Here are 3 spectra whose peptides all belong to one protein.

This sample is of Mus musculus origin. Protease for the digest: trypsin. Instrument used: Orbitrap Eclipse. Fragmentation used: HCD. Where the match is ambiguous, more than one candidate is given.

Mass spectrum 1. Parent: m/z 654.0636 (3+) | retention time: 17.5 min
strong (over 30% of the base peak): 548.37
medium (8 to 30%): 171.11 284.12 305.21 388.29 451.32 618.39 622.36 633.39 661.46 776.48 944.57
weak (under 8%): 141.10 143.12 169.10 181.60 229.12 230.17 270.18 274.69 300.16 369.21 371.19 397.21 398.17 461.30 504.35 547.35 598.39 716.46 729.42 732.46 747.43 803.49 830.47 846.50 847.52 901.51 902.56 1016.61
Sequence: VAVEAK[TMTpro]NPADLPK[TMTpro]
Certainty: 99%
Explained peaks: [(548.37, "y2"), (284.12, "PAD internal"), (451.32, "y1"), (171.11, "b2"), (305.21, "cleaved tag"), (661.46, "y3"), (944.57, "y6"), (776.48, "y4"), (633.39, "EAK[TMTpro] internal"), (618.39, "AK[TMTpro]N internal"), (1016.61, "b7"), (747.43, "EAK[TMTpro]N internal"), (143.12, "a2"), (274.69, "y2²⁺"), (300.16, "AVE internal"), (504.35, "AK[TMTpro] internal"), (902.56, "b6"), (169.10, "PA internal"), (229.12, "VE internal"), (732.46, "VEAK[TMTpro] internal"), (547.35, "K[TMTpro]N internal"), (270.18, "b3"), (847.52, "y5"), (397.21, "PADL internal"), (141.10, "PA-CO internal"), (398.17, "NPAD internal"), (371.19, "AVEA internal")]

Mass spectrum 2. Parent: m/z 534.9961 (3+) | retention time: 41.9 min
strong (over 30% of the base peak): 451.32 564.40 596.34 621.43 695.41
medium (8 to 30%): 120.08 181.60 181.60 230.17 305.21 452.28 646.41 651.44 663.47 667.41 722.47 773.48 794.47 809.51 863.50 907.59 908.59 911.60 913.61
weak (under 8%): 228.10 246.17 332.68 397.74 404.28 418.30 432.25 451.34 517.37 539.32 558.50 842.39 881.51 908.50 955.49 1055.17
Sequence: [TMTpro]-FSGVVSTGLK[TMTpro]
Certainty: 99%
Explained peaks: [(695.41, "b4"), (451.32, "y1"), (596.34, "b3"), (564.40, "y2"), (621.43, "y3"), (794.47, "b5"), (667.41, "a4"), (722.47, "y4"), (809.51, "y5"), (120.08, "immonium F"), (863.50, "b6-H2O"), (305.21, "cleaved tag"), (452.28, "b1"), (881.51, "b6"), (539.32, "b2")]

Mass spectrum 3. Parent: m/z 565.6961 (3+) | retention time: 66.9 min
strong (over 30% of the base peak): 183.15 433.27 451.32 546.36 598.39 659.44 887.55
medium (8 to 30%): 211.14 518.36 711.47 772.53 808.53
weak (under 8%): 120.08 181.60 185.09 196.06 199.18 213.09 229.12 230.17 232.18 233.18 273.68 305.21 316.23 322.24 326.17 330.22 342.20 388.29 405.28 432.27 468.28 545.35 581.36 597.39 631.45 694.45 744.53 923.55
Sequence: [TMTpro]-QLILDPIFK[TMTpro]
Certainty: 99%
Explained peaks: [(546.36, "b2"), (598.39, "y2"), (433.27, "b1"), (659.44, "b3"), (887.55, "b5"), (451.32, "y1"), (183.15, "PI-CO internal"), (808.53, "y4"), (711.47, "y3"), (518.36, "a2"), (772.53, "b4"), (211.14, "PI internal"), (405.28, "a1"), (120.08, "immonium F"), (305.21, "cleaved tag"), (631.45, "a3"), (185.09, "DP-CO internal"), (581.36, "y2-NH3"), (213.09, "DP internal"), (229.12, "LD internal"), (342.20, "ILD internal"), (326.17, "LDP internal"), (694.45, "y3-NH3"), (923.55, "y5"), (744.53, "a4")]

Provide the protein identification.
Elongation factor 2 (Eef2, P58252).

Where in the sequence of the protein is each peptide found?
QLILDPIFK (291-299), FSGVVSTGLK (417-426), VAVEAKNPADLPK (507-519).

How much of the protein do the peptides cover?
4% coverage, from 32 of 858 residues.